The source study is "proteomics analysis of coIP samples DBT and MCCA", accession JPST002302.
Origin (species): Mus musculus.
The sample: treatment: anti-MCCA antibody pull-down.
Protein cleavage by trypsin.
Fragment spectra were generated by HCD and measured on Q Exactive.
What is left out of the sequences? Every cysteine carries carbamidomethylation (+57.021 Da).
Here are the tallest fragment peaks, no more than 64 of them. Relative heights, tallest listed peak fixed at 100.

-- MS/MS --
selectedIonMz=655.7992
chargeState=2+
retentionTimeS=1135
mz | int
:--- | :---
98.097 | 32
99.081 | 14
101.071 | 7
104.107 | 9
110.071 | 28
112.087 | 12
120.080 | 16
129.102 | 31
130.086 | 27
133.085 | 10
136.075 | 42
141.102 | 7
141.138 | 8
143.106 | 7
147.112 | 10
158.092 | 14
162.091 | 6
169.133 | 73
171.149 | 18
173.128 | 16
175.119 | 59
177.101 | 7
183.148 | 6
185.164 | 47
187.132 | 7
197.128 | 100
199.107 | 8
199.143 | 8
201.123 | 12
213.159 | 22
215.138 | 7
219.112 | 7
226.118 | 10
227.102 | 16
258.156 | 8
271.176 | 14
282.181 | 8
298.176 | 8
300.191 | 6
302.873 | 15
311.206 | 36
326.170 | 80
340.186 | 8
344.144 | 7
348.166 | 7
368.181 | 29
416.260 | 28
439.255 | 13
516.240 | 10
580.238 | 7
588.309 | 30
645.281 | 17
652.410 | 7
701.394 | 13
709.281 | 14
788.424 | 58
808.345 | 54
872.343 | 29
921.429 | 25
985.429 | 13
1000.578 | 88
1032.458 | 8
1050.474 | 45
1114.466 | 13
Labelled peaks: a1 98.097, immonium R-NH3 112.087, immonium Y 136.075, y1-NH3 158.092, a2 169.133, y1 175.119, b2 197.128, y2-CH4SO 258.156, a3 298.176, b3 326.170, b4 439.255, y4-CH4SO 516.240, y4 580.238, y5-CH4SO 645.281, y5 709.281, y6-CH4SO 808.345, y6 872.343, y7-CH4SO 921.429, y7 985.429, y8-CH4SO 1050.474, y8 1114.466
Top hit: (+26)-VAELYEEEM(ox)R (prob. 0.85)
Precursor error: -1.7 ppm | Intensity explained: 48% | Protein: Desmin (Des, P31001)